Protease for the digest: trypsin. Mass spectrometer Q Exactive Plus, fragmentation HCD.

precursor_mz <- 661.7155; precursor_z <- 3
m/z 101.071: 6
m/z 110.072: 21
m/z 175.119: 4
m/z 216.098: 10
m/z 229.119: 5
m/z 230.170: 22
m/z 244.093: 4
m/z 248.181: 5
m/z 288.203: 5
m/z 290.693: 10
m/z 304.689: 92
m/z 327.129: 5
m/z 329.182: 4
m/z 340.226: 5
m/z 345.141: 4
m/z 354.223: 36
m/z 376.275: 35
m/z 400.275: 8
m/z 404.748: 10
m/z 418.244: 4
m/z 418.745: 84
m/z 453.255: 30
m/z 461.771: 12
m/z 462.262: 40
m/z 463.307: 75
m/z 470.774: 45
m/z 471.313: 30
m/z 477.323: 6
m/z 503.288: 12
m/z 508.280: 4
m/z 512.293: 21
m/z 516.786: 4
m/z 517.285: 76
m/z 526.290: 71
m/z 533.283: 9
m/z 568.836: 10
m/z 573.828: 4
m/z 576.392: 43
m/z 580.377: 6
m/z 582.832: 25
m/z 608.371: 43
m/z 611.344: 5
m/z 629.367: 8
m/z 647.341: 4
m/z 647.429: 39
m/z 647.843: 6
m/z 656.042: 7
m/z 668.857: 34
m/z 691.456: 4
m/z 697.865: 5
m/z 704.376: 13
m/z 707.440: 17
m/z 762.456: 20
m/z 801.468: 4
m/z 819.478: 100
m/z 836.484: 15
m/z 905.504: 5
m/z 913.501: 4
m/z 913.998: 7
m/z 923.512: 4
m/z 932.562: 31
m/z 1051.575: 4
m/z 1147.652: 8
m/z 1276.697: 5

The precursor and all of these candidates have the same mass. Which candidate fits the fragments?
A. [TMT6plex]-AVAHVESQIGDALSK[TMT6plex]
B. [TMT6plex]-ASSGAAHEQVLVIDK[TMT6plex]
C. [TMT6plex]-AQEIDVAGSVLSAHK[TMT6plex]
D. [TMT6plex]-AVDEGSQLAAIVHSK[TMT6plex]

A; [TMT6plex]-AVAHVESQIGDALSK[TMT6plex].

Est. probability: 99%
Assigned peaks:
  376.275 y1
  463.307 y2
  576.392 y3
  647.429 y4
  762.456 y5
  819.478 y6
  932.562 y7
  1147.652 y9
  1276.697 y10
  400.275 b2
  471.313 b3
  608.371 b4
  304.689 b4²⁺
  707.440 b5
  354.223 b5²⁺
  836.484 b6
  418.745 b6²⁺
  923.512 b7
  462.262 b7²⁺
  1051.575 b8
  526.290 b8²⁺
  582.832 b9²⁺
  611.344 b10²⁺
  668.857 b11²⁺
  704.376 b12²⁺
  801.468 y6-H2O
  905.504 b7-H2O
  453.255 b7-H2O²⁺
  517.285 b8-H2O²⁺
  573.828 b9-H2O²⁺
  580.377 a4
  656.042 parent-NH3³⁺
  216.098 int SQ
  229.119 int VE
  244.093 int GDA
  327.129 int ESQ-H2O
  329.182 int SQI
  345.141 int ESQ
  101.071 Imm-Q
  110.072 Imm-H
  230.170 cleaved tag